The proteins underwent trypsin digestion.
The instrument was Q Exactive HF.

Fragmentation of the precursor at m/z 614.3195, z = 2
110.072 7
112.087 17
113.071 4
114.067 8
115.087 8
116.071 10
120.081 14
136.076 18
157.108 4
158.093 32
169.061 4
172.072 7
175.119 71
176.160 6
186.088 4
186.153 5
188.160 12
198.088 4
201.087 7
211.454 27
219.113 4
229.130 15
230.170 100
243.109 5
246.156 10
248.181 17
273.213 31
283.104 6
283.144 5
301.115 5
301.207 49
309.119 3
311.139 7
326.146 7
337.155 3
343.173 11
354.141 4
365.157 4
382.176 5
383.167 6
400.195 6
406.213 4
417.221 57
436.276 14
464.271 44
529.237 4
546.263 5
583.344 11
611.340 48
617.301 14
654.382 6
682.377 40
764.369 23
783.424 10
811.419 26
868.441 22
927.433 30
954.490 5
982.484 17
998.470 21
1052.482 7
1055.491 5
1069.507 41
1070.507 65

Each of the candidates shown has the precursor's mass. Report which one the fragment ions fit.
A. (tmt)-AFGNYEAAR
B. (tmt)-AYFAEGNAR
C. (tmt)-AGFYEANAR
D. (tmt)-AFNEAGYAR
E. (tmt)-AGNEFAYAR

B, i.e. (tmt)-AYFAEGNAR. Matched b and y ions per candidate: 5 for A, 14 for B, 6 for C, 5 for D and 5 for E.

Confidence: 99%
Peak assignments:
m/z 112.087: Imm-R-NH3
m/z 120.081: Imm-F
m/z 136.076: Imm-Y
m/z 157.108: y1-H2O
m/z 158.093: y1-NH3
m/z 172.072: int GN
m/z 175.119: y1
m/z 186.088: int NA
m/z 201.087: int AE
m/z 219.113: int FA
m/z 229.130: y2-NH3
m/z 230.170: intact tag
m/z 243.109: int GNA
m/z 246.156: y2
m/z 273.213: a1
m/z 283.104: int EGN-H2O
m/z 283.144: int YF-CO
m/z 301.115: int EGN
m/z 301.207: b1
m/z 311.139: int YF
m/z 343.173: y3-NH3
m/z 382.176: int YFA
m/z 400.195: y4-NH3
m/z 417.221: y4
m/z 436.276: a2
m/z 464.271: b2
m/z 529.237: y5-NH3
m/z 546.263: y5
m/z 583.344: a3
m/z 611.340: b3
m/z 617.301: y6
m/z 654.382: a4
m/z 682.377: b4
m/z 764.369: y7
m/z 783.424: a5
m/z 811.419: b5
m/z 868.441: b6
m/z 927.433: y8
m/z 954.490: a7
m/z 982.484: b7